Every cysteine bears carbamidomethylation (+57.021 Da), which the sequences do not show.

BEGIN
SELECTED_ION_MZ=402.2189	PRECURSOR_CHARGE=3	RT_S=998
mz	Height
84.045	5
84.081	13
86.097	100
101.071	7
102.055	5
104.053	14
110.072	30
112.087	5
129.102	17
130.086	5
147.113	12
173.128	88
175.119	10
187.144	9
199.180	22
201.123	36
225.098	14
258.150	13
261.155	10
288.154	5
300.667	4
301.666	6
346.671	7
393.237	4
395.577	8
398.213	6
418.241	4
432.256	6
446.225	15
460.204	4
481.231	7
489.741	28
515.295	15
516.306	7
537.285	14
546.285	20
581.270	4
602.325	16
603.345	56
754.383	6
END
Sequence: LLSHQDIHNK
Match confidence: near certain, 99%
Precursor mass error: -1.0 ppm; Protein: Zinc finger protein with KRAB and SCAN domains 8 (ZKSCAN8, Q15776); Protein positions: 365-374; Species: Homo sapiens; Precursor neutral mass: 1203.635 Da
Peak assignments: 84.045 -> Q-NH3 immonium, 84.081 -> K-NH3 immonium, 86.097 -> L/I immonium, 101.071 -> Q immonium, 110.072 -> H immonium, 129.102 -> y1-H2O, 130.086 -> y1-NH3, 147.113 -> y1, 173.128 -> internal LS-CO, 199.180 -> a2, 201.123 -> internal LS, 225.098 -> internal SH, 261.155 -> y2, 398.213 -> y3, 446.225 -> y7++, 481.231 -> y8-NH3++, 489.741 -> y8++, 546.285 -> y9++, 754.383 -> y6

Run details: The sample comes from Homo sapiens. The sample: strain: U2OS; treatment: hydroxyurea; time: 24 h; extract: His10-SUMO-2 conjugate purification (denaturing). How were the ions fragmented? By HCD.